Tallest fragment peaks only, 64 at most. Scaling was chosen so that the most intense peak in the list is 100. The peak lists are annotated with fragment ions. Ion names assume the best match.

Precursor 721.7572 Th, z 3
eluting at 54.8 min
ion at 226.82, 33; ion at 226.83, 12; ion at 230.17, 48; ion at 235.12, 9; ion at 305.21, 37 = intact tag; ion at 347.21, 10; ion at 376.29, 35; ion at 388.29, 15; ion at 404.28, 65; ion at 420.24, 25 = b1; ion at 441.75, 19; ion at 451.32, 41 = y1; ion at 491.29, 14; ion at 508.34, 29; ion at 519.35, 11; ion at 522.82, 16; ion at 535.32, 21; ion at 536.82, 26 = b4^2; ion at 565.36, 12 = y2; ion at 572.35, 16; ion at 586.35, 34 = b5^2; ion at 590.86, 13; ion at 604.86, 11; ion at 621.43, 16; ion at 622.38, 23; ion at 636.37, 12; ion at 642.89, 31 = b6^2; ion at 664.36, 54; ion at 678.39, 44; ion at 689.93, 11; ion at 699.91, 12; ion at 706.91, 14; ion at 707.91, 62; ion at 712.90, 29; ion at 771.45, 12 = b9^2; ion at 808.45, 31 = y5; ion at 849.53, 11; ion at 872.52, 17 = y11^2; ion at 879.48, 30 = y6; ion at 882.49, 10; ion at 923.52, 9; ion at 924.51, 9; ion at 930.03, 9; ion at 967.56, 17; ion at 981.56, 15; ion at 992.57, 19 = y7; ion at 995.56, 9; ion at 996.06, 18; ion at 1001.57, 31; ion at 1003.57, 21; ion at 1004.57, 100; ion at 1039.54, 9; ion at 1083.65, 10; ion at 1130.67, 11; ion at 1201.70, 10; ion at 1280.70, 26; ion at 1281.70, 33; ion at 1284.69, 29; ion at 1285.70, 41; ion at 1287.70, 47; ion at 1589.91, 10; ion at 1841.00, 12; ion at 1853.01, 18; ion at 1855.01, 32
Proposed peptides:
  [TMTpro]-DGK[TMTpro]YVLAGEGNK[TMTpro] [high, 99%]
Molecular formula: C78[13C]21H162N18[15N]6O28; Precursor error: -0.9 ppm; Intensity explained: 21%; Backbone bonds with an ion: 8 of 11; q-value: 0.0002; Precursor neutral mass: 2162.250 Da; Order taken from the database: G2-Y4, G8-E9

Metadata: The sample was digested using trypsin. Instrument of acquisition: Orbitrap Fusion Lumos.